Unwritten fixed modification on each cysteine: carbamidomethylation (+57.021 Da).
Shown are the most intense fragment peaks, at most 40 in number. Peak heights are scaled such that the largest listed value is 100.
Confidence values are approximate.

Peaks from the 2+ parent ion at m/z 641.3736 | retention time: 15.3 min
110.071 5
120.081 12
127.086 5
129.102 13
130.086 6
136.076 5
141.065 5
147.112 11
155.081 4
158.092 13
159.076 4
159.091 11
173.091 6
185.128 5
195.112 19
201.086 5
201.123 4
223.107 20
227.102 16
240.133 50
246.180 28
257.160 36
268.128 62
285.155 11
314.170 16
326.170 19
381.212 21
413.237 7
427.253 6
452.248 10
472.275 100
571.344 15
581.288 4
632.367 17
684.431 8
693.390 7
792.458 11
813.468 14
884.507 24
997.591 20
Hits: unassigned

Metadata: Organisms in this study: Dictyostelium discoideum and Salmonella enterica subsp. enterica serovar Typhimurium str. 14028S. The digestion used trypsin. Instrument used: Q Exactive. Fragmentation used: HCD.